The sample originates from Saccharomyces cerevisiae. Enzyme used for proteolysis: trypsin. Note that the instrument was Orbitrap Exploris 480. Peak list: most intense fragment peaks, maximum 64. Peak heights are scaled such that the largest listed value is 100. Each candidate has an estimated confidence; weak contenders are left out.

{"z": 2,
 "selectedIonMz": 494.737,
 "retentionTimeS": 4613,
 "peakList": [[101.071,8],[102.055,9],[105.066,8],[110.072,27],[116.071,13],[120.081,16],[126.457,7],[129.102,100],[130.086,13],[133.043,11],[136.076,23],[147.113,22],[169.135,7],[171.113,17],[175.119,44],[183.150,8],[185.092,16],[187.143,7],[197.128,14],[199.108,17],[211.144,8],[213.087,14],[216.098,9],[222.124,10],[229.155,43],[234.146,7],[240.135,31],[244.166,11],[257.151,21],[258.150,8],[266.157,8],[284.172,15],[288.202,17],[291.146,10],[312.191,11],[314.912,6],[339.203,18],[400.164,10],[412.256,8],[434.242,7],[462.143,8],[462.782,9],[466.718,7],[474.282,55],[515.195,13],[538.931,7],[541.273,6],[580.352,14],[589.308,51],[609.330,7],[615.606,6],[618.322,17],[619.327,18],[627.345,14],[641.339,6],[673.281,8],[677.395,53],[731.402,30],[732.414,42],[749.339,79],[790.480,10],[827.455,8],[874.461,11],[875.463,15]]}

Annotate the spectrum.
175.119 (y1 +R), 288.202 (y2 +L), 474.282 (y3 +W), 589.308 (y4 +D), 749.339 (y5 +C[Carbamidomethyl]), 240.135 (b2 +[Gln->pyro-Glu]-QK), 400.164 (b3 +C[Carbamidomethyl]), 515.195 (b4 +D), 222.124 (b2-H2O), 462.143 (int. C[Carbamidomethyl]DW), 101.071 (imm. Q), 133.043 (imm. C(cam))

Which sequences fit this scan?
1) [Gln->pyro-Glu]-QKC[Carbamidomethyl]DWLR [99%]

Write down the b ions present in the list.
b2, b3 and b4.

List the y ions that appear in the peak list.
y1, y2, y3, y4 and y5.

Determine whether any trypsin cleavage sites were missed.
Uncut after K2; total 1.